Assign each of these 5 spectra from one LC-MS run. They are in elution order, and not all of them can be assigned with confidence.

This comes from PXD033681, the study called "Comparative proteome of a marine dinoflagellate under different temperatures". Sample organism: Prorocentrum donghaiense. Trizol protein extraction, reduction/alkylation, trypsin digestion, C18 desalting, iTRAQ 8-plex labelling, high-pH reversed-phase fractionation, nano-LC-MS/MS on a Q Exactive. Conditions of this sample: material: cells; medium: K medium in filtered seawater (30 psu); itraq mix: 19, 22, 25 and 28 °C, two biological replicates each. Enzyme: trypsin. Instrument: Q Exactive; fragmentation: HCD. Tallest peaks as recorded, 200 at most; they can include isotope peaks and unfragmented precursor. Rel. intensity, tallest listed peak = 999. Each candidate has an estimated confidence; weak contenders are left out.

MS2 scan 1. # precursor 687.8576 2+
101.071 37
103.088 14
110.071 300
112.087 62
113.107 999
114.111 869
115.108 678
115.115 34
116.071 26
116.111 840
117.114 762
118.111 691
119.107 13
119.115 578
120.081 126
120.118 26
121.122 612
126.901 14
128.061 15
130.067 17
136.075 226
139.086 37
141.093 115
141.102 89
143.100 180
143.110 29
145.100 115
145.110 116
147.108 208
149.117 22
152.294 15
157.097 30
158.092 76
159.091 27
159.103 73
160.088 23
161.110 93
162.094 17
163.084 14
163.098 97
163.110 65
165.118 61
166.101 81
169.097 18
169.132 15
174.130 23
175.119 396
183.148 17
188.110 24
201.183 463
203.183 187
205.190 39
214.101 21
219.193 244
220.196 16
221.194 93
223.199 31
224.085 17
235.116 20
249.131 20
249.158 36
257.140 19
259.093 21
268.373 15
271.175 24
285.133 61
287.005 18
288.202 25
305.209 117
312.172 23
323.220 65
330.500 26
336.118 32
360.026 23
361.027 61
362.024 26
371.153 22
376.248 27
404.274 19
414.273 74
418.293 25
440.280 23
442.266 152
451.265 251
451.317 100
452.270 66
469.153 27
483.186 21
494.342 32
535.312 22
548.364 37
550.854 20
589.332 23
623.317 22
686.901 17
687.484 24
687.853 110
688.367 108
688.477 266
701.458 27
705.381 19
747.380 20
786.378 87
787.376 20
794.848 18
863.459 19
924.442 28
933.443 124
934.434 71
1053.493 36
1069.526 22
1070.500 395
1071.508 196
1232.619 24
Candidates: {"[iTRAQ8plex]-HFYGDYLR": "70%"}
Precursor neutral mass: 1373.701 Da
Ions assigned: immonium H 110.071, immonium R-NH3 112.087, reporter ion 113.107, reporter ion 114.111, reporter ion 115.108, reporter ion 115.115, reporter ion 116.111, reporter ion 117.114, reporter ion 118.111, reporter ion 119.107, reporter ion 119.115, reporter ion 120.118, reporter ion 121.122, immonium Y 136.075, y1-NH3 158.092, y1 175.119, y2-NH3 271.175, y2 288.202, tag ion 305.209, internal YGD 336.118, a1 414.273, b1 442.266, y3 451.265, y3 M+1 452.270, internal FYGD 483.186, b2 589.332, y5 623.317, prec 2+ 687.853, y6 786.378, y6 M+1 787.376, b5 924.442, y7 933.443

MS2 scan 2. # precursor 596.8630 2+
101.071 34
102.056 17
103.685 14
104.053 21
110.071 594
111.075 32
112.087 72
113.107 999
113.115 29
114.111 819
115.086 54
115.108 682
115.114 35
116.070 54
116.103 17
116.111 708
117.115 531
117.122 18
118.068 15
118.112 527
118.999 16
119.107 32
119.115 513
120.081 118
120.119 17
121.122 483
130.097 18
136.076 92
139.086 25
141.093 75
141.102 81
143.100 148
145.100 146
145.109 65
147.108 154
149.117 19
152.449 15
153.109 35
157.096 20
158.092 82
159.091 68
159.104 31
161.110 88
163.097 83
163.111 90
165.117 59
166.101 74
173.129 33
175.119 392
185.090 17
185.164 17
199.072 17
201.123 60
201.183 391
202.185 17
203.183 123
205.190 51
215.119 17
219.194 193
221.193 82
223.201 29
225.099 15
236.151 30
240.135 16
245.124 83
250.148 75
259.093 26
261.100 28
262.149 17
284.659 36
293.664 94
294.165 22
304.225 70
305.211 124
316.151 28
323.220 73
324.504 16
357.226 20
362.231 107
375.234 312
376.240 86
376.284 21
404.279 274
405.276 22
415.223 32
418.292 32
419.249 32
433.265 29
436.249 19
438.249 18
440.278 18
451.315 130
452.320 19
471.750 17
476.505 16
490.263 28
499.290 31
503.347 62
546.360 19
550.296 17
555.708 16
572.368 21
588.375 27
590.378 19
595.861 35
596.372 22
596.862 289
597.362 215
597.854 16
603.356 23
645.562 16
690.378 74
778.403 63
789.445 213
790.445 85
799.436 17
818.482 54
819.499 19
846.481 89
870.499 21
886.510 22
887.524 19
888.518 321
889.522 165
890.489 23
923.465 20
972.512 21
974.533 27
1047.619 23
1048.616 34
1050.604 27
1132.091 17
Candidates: {"[iTRAQ8plex]-VVSIDLSR": "95%"}
Elemental formula: C45[13C]7H93N14[15N]O16; Source protein: Uncharacterized protein (PCOR1329_LOCUS77212, A0ABN9XNP5); Precursor neutral mass: 1191.711 Da; Residues whose order the peaks leave open: none
Ions assigned: immonium R-NH3 112.087, reporter ion 113.107, reporter ion 113.115, reporter ion 114.111, reporter ion 115.108, reporter ion 115.114, reporter ion 116.103, reporter ion 116.111, reporter ion 117.115, reporter ion 117.122, reporter ion 118.112, reporter ion 119.107, reporter ion 119.115, reporter ion 120.119, reporter ion 121.122, y1-NH3 158.092, y1 175.119, y2-NH3 245.124, y2 262.149, y5-NH3 2+ 293.664, y5-NH3 2+ M+1 294.165, tag ion 305.211, internal SID 316.151, y3-H2O 357.226, y3 375.234, y3 M+1 376.240, a1 376.284, b1 404.279, y4 490.263, b2 503.347, b3-H2O 572.368, b3 590.378, prec 2+ 596.862, prec 2+ M+1 597.362, y5 603.356, y6 690.378, y7 789.445, y7 M+1 790.445, b5 818.482

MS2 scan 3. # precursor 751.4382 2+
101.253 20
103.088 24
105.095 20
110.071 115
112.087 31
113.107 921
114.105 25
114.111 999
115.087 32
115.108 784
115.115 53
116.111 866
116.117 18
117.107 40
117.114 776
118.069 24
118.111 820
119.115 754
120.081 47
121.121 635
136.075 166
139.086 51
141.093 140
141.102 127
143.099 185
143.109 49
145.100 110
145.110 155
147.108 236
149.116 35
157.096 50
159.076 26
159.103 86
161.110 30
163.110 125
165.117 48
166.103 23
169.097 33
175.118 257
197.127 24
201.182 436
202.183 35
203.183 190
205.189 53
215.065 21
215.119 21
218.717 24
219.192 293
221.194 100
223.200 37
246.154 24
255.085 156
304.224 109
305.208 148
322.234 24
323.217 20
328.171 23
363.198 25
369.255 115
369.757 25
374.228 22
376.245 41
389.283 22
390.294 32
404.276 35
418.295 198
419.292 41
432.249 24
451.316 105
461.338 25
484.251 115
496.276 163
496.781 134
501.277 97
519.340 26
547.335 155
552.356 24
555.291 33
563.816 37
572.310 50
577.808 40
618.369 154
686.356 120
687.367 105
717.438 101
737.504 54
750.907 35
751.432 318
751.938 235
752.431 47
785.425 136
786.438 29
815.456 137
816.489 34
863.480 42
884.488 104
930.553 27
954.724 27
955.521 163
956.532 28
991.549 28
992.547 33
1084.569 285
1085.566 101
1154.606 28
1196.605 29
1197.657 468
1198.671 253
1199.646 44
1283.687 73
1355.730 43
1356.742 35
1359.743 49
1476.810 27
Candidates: {"[iTRAQ8plex]-LEAVVNAPASAR": "90%"}
Elemental formula: C58[13C]7H112N19[15N]O20; Source protein: Nucleoporin Nup54 alpha-helical domain-containing protein (PCOR1329_LOCUS52675, A0ABN9UZG8); Precursor neutral mass: 1500.862 Da; Residues whose order the peaks leave open: P8-S10
Ions assigned: immonium R-NH3 112.087, reporter ion 113.107, reporter ion 114.105, reporter ion 114.111, reporter ion 115.108, reporter ion 115.115, reporter ion 116.111, reporter ion 116.117, reporter ion 117.107, reporter ion 117.114, reporter ion 118.111, reporter ion 119.115, reporter ion 121.121, y1 175.118, y2 246.154, tag ion 305.208, a1 390.294, b1 418.295, y5-NH3 484.251, y5 501.277, a2 519.340, b2 547.335, y6-NH3 555.291, y6 572.310, b3 618.369, y7 686.356, b4 717.438, prec 2+ 751.432, prec 2+ M+1 751.938, y8 785.425, y9 884.488, b6 930.553, y10 955.521, y10 M+1 956.532, y11 1084.569, y11 M+1 1085.566

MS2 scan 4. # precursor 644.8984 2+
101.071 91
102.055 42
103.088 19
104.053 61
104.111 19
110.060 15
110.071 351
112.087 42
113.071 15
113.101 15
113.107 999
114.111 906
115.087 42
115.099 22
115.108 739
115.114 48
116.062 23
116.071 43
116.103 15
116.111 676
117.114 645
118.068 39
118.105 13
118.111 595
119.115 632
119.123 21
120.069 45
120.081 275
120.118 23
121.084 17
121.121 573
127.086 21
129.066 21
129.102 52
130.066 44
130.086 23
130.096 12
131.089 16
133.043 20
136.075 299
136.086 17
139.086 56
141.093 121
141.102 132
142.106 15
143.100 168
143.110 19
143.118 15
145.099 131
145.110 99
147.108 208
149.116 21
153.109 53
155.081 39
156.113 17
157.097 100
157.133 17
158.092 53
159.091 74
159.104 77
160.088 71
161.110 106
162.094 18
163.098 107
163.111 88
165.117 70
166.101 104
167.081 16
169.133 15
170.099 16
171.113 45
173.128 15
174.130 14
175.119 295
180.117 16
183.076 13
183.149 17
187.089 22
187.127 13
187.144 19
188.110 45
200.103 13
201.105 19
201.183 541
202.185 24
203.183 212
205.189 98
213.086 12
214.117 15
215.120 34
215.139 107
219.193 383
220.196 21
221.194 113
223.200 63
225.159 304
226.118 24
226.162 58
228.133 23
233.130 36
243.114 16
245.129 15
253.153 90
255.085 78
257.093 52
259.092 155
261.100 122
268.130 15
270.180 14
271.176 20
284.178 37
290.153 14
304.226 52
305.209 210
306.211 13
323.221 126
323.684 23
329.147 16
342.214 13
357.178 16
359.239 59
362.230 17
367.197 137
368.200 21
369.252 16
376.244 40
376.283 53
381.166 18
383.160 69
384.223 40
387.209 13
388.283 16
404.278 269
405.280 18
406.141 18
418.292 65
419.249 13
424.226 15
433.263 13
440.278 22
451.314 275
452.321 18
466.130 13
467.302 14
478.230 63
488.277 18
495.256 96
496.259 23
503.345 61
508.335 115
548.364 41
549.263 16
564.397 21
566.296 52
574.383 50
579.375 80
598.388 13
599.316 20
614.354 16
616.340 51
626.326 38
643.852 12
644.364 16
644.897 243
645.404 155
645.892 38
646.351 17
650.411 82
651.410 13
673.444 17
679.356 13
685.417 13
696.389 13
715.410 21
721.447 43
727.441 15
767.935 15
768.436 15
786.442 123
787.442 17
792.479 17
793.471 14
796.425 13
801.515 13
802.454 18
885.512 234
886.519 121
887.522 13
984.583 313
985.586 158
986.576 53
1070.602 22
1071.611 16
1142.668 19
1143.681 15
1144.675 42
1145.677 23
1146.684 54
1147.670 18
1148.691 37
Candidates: {"[iTRAQ8plex]-VVAVQEALR": "75%"}
Precursor neutral mass: 1287.782 Da
Ions assigned: immonium Q 101.071, immonium E 102.055, immonium R-NH3 112.087, reporter ion 113.101, reporter ion 113.107, reporter ion 114.111, reporter ion 115.108, reporter ion 115.114, reporter ion 116.103, reporter ion 116.111, reporter ion 117.114, reporter ion 118.105, reporter ion 118.111, reporter ion 119.115, reporter ion 120.118, reporter ion 121.121, y1-NH3 158.092, y1 175.119, y2-NH3 271.176, tag ion 305.209, tag ion M+1 306.211, y3-NH3 342.214, y3 359.239, a1 376.283, b1 404.278, b1 M+1 405.280, y4 488.277, b2 503.345, b3 574.383, y5-NH3 599.316, y5 616.340, prec 2+ 644.897, prec 2+ M+1 645.404, b4 673.444, y6 715.410, y7 786.442, y7 M+1 787.442, b5 801.515, y8 885.512, y8 M+1 886.519, y8 M+2 887.522, b7-NH3 984.583, b7-NH3 M+1 985.586

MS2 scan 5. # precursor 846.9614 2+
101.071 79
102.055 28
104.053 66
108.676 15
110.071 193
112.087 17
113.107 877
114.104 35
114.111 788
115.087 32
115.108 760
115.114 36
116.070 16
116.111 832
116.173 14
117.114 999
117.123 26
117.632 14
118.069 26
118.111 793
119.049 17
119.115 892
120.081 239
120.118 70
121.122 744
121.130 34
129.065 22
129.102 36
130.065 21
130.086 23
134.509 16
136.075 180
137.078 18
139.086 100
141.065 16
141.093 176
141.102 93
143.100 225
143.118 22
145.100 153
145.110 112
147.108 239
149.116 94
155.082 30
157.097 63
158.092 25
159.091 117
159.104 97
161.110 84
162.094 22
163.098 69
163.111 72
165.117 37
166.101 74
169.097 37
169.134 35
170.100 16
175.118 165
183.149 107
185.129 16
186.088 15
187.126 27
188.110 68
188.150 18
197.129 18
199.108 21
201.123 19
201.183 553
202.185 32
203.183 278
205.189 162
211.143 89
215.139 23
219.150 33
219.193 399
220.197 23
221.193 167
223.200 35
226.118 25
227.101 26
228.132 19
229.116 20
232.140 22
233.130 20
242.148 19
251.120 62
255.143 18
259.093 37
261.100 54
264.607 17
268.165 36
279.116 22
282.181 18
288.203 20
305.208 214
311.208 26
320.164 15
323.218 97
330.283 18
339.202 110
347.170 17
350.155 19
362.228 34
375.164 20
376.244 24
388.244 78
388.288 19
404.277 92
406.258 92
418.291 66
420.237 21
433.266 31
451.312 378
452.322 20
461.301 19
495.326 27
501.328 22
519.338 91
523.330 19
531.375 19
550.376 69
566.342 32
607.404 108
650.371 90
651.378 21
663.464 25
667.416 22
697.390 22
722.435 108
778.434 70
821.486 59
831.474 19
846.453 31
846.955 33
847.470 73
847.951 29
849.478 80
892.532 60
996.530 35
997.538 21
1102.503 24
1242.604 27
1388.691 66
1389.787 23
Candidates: {"[iTRAQ8plex]-TLMQAFMDK[iTRAQ8plex]": "90%"}
Elemental formula: C61[13C]14H125N17[15N]2O20S2; Precursor neutral mass: 1691.908 Da; Residues whose order the peaks leave open: none
Ions assigned: immonium Q 101.071, immonium M 104.053, reporter ion 113.107, reporter ion 114.104, reporter ion 114.111, reporter ion 115.108, reporter ion 115.114, reporter ion 116.111, reporter ion 117.114, reporter ion 117.123, reporter ion 118.111, reporter ion 119.115, reporter ion 120.118, reporter ion 121.122, tag ion 305.208, b1 406.258, y1 451.312, b2-H2O 501.328, b2 519.338, y2 566.342, b3 650.371, b3 M+1 651.378, y3 697.390, b4 778.434, b5-H2O 831.474, prec 2+ 846.955, b5 849.478, b6 996.530, b6 M+1 997.538, b8 1242.604